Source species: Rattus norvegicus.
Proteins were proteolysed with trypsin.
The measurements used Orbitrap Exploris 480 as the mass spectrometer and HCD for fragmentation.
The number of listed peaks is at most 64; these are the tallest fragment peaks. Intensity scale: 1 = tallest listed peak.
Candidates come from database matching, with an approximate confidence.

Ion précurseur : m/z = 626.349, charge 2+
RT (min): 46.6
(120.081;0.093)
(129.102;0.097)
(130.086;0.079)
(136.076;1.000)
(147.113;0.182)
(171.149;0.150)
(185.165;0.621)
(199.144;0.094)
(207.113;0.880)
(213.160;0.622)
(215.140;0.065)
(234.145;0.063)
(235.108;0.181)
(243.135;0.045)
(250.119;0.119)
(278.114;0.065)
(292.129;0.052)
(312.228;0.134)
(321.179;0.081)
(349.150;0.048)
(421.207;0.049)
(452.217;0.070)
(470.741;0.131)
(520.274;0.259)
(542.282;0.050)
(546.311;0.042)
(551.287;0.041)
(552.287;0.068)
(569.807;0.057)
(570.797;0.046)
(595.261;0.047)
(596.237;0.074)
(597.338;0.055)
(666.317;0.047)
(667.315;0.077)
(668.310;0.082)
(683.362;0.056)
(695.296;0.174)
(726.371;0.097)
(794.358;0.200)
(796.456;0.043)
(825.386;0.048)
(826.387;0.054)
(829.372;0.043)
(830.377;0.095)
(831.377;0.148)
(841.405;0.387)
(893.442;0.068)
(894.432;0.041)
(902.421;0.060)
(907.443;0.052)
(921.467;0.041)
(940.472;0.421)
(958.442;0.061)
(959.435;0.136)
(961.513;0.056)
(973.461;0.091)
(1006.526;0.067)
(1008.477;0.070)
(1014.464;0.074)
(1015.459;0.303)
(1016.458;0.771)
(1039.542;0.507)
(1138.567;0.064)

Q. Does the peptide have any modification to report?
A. No.

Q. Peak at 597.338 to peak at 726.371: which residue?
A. The step is 129.033; glutamate (E) has residue mass 129.043 and matches it.

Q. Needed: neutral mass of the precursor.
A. The calculation (m/z − 1.00728) × 2 returns 1250.683 Da.

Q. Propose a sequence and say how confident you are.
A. LVVVDEHDVVK - 99%

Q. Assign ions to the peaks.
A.
b2 213.160
a2 185.165
y9 1039.542
y8 940.472
y7 841.405
y9(2+) 520.274
y1 147.113
b3 312.228
y8(2+) 470.741
y6 726.371
y1-H2O 129.102
y1-NH3 130.086
b9 1006.526
y10(2+) 569.807
y5 597.338
b8 907.443
y7(2+) 421.207

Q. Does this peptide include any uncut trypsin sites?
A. Missed cleavages: none.

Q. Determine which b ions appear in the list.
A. b2, b3, b8 and b9.

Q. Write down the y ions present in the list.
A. y1, y5, y6, y7, y8, y9 and y10.